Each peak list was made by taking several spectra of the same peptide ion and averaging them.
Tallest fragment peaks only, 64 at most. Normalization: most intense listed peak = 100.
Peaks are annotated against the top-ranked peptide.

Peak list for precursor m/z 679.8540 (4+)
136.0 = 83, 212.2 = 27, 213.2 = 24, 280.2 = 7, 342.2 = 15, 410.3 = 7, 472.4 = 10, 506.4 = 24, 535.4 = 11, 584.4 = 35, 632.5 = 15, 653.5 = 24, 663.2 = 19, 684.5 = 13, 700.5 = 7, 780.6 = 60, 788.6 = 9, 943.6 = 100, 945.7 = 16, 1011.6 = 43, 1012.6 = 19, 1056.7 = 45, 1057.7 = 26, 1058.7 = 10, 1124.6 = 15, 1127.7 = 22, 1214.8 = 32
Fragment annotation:
780.6  y8
943.6  y9 +Y
472.4  y9²⁺
1056.7  y10 +I
1127.7  y11 +A
1214.8  y12 +S
584.4  b6
1011.6  b10
506.4  b10²⁺
1124.6  b11 +L
653.5  b7-H2O
342.2  a4
136.0  immonium Y
1012.6  b10 isotope
1057.7  y10 isotope
Call: SGKPDVSPNELYSQSAIYVAAAHALK (confidence 90%)
PTMs: none
Calculated monoisotopic mass: 2715.3868 Da
Order not shown by the fragments: S1-V6, S7-E10, Y12-Q14, V19-K26

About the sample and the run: Organism(s): Zea mays. Fragmentation | HCD. Expect fragment mass errors of up to 0.5 m/z.